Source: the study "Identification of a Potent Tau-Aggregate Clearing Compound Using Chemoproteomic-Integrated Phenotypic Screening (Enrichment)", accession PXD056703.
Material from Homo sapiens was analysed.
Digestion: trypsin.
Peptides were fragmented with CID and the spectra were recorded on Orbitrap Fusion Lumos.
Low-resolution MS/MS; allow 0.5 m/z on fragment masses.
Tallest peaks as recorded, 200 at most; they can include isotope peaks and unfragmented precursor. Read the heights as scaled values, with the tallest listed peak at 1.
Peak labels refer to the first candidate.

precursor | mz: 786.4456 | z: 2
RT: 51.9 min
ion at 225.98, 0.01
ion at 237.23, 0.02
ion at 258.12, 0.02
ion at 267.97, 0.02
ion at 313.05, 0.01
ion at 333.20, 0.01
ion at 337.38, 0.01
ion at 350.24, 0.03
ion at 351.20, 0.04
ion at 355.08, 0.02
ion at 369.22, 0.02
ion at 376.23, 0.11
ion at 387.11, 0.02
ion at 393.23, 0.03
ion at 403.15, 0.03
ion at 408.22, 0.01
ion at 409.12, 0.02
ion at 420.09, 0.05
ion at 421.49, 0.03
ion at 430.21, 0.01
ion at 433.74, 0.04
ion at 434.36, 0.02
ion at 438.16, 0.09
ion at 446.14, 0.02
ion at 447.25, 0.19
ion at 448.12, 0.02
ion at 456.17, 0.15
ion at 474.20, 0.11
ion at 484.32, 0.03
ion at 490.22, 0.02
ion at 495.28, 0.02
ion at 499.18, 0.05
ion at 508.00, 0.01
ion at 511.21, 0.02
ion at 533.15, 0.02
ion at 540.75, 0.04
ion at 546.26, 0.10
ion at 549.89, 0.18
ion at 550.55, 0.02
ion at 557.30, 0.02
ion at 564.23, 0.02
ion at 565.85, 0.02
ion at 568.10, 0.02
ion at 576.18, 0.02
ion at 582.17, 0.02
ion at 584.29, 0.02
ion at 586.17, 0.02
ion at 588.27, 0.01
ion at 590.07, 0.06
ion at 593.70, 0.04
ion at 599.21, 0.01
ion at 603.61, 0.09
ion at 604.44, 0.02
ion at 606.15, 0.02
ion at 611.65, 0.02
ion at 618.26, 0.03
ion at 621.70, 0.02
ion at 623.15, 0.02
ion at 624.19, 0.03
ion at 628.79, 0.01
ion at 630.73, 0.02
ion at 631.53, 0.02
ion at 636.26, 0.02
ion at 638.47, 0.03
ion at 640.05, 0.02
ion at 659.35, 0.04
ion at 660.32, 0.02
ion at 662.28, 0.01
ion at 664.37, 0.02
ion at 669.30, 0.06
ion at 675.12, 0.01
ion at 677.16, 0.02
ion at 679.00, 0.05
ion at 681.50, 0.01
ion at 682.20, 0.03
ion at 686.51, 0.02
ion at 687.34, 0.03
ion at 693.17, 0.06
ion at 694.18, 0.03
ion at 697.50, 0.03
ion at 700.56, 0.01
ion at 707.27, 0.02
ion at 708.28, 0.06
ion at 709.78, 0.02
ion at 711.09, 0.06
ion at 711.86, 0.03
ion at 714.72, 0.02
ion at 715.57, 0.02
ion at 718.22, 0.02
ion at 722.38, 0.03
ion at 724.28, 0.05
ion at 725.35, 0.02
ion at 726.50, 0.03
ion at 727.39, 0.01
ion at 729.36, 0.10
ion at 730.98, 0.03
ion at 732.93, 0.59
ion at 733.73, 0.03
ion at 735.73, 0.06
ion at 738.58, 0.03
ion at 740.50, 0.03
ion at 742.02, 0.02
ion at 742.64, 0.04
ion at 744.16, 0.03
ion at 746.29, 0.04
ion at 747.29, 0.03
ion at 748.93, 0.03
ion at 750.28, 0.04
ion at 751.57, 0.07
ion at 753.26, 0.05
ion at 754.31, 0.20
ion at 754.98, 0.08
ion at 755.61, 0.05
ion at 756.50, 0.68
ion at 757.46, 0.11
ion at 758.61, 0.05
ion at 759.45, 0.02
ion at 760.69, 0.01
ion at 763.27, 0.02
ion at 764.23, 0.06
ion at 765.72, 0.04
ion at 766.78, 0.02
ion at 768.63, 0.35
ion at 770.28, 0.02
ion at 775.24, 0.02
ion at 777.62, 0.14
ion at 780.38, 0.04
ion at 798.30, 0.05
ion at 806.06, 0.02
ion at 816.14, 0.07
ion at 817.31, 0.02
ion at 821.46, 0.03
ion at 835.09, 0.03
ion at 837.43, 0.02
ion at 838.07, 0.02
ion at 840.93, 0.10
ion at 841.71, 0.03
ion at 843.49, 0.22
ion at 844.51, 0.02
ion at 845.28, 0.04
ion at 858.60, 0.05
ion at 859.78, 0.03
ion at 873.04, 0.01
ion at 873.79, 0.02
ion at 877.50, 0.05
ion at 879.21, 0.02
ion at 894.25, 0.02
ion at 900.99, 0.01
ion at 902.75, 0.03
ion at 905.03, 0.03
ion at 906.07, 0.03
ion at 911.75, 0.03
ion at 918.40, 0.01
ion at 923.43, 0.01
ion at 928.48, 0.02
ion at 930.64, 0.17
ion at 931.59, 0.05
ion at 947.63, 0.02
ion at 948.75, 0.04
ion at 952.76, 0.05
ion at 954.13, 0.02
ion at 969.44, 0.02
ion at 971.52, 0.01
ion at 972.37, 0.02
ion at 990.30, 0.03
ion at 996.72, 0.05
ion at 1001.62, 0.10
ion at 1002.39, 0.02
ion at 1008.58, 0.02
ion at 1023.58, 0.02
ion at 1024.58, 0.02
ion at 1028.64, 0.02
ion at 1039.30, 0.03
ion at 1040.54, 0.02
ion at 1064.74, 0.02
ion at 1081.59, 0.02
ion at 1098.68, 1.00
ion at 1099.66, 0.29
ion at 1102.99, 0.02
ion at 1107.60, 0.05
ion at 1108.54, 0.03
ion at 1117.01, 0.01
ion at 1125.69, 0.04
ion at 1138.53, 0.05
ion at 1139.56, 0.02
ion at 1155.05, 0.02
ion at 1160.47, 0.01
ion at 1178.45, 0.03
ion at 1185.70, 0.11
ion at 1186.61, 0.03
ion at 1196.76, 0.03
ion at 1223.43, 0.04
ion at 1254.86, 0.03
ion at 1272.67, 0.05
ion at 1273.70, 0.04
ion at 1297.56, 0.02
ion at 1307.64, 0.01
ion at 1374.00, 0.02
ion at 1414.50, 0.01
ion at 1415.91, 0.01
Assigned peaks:
mz,ion
376.23,y1 +K[TMT6plex]
447.25,y2 +A
546.26,y3 +V
659.35,y4 +L
756.50,y5 +P
843.49,y6 +S
930.64,y7 +S
1001.62,y8 +A
1098.68,y9 +P
549.89,y9^2
1185.70,y10 +S
1272.67,y11 +S
474.20,b5
729.36,b8 +PAS
456.17,b5-18
798.30,b9-18
1107.60,b12-18
777.62,precursor-18^2
448.12,y2 iso1
660.32,y4 iso1
757.46,y5 iso1
844.51,y6 iso1
931.59,y7 iso1
1099.66,y9 iso1
1108.54,b12-18 iso1
1186.61,y10 iso1
1273.70,y11 iso1
Candidate peptides:
1) TPTSSPASSPLVAK[TMT6plex] | firm, 99%
Molecular formula: C66[13C]4H119N16[15N]O23
Monoisotopic mass: 1570.8769 Da
Cleavages seen: 11 of 13
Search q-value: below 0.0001
Species: Homo sapiens
Neutral mass: 1570.877 Da
Residues whose order the peaks leave open: T1-T3